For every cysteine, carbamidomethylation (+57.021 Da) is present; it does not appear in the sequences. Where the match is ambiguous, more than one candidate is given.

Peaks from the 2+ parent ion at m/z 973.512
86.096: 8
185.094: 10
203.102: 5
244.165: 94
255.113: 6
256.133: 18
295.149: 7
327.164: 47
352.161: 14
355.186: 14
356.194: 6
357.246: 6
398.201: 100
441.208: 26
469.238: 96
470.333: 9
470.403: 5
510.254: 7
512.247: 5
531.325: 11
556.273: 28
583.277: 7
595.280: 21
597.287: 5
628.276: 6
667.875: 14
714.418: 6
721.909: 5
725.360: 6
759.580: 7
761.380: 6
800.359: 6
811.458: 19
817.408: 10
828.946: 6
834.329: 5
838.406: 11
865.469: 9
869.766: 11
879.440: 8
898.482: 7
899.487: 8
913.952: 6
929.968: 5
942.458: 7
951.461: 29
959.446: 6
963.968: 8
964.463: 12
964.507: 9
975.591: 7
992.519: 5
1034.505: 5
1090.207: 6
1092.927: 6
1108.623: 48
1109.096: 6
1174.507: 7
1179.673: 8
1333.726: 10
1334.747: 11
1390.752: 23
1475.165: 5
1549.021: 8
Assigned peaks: y2 (244.165) | y3 (357.246) | y4 (470.333) | y7 (811.458) | y8 (898.482) | y10 (1108.623) | y11 (1179.673) | y13 (1333.726) | y14 (1390.752) | b2 (185.094) | b3 (256.133) | b4 (327.164) | b5 (398.201) | b6 (469.238) | b7 (556.273) | b11 (838.406) | b8-H2O (595.280) | p-H2O²⁺ (964.507) | int. PLSPD (510.254) | L/I immonium (86.096) | y8+i (899.487)
Proposed peptide: [Acetyl]-AAAAAASGPGAPLSPDELLPK
Conf.: near certain
Lower-ranked matches: none
Modifications: acetylation on the N-terminus
Calculated mass: 1945.0157 Da
Bonds covered: 14 of 20
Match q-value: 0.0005
Protein: Mitochondrial import receptor subunit TOM22 homolog (TOMM22, A0A3Q2LEX1)
Residues: 2-22
Organism: Equus caballus
Neutral mass: 1945.009 Da
Residues whose order the peaks leave open: A1-A2, P9-G10, P12-L13, P15-E17, P20-K21

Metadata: organism=Equus caballus. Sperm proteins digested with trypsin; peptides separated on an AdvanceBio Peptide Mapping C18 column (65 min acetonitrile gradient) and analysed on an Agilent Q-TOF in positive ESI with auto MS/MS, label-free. Recorded for this sample: material: spermatozoa; method: reversed-phase UHPLC, positive ESI, Q-TOF, auto MS/MS, label-free. Peptides were produced with trypsin as the protease. Spectra were acquired by CID fragmentation.